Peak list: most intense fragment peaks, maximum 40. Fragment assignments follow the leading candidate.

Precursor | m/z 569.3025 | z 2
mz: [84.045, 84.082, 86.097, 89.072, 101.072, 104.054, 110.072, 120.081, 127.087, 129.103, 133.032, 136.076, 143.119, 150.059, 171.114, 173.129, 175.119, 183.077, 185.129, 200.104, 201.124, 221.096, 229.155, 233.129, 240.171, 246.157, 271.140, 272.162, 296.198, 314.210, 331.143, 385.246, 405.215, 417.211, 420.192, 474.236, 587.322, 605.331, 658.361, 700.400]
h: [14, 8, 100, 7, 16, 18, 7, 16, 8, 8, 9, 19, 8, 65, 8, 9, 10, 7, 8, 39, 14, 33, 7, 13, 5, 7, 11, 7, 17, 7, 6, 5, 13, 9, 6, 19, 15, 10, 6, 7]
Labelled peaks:
150.059 → y1
221.096 → y2
420.192 → y4
201.124 → b2
314.210 → b3
385.246 → b4
605.331 → b6
331.143 → y3-H2O
296.198 → b3-H2O
587.322 → b6-H2O
700.400 → b7-H2O
173.129 → a2
143.119 → int. GI-CO
171.114 → int. GI
185.129 → int. IA
200.104 → int. AQ
271.140 → int. AQA
272.162 → int. SIA
405.215 → int. IAYG
84.045 → immonium Q-NH3
86.097 → immonium L/I
101.072 → immonium Q
104.054 → immonium M
136.076 → immonium Y
Peptide matches:
1. LSIAYGIAQAM, probability 99%
Mods: none | Precursor mass error: +0.4 ppm | Backbone bonds with an ion: 7 of 10 | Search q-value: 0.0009 | Precursor neutral mass: 1136.590 Da | Cleavage: one end was not made by the enzyme | Residues whose order the peaks leave open: L1-S2, Y5-G6, A8-Q9

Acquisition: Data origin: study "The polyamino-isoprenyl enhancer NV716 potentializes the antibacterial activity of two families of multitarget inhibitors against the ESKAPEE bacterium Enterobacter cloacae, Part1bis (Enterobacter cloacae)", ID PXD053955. In terms of species, the sample is from Enterobacter cloacae. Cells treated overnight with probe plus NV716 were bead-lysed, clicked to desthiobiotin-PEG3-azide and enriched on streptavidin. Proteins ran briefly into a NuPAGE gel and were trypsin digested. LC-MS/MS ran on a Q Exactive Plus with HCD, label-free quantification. Sample conditions: strain: ATCC 23355; material: cell lysate; extract: streptavidin enrichment of click-labelled proteins. Cleaved with trypsin. Acquisition was done on Q Exactive Plus. Charge deconvolution was applied to those fragments whose charge was readable.